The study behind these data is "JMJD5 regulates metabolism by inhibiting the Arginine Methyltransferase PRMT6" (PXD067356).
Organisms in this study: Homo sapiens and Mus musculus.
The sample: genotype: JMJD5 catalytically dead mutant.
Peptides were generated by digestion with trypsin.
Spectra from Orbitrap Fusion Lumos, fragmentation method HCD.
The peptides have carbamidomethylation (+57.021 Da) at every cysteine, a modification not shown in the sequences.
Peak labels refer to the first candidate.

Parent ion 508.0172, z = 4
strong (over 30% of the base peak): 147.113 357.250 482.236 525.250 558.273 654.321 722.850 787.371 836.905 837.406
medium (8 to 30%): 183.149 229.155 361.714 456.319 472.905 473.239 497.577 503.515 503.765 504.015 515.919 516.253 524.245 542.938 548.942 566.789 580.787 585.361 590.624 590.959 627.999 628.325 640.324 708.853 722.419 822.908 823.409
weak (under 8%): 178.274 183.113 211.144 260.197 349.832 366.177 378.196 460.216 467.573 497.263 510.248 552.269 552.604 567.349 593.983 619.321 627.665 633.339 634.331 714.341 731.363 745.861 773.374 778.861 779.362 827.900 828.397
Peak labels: 147.113: y1 +K, 260.197: y2 +L, 357.250: y3 +P, 456.319: y4 +V, 585.361: y5 +E, 722.419: y6 +H, 361.714: y6^2, 633.339: y15^3, 460.216: b7^2, 524.245: b8^2 +Q, 349.832: b8^3, 580.787: b9^2 +I, 654.321: b10^2 +F, 722.850: b11^2 +H, 482.236: b11^3, 787.371: b12^2 +E, 525.250: b12^3, 836.905: b13^2 +V, 558.273: b13^3, 590.624: b14^3 +P, 628.325: b15^3 +L, 567.349: y5-18, 714.341: b11-17^2, 778.861: b12-17^2, 827.900: b13-18^2, 828.397: b13-17^2, 503.515: precursor-18^4, 503.765: precursor-17^4, 183.149: internal PL-28, 211.144: internal PL, 366.177: internal HEV, 504.015: precursor-17^4 isotope, 590.959: b14^3 isotope, 779.362: b12-17^2 isotope, 837.406: b13^2 isotope
Top hit: MTMRERNQIFHEVPLK, 0.99
Modifications: none | Precursor mass error: -0.0 ppm | Matched intensity: 76% | Backbone bonds with an ion: 10 of 15 | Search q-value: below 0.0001 | Precursor neutral mass: 2028.040 Da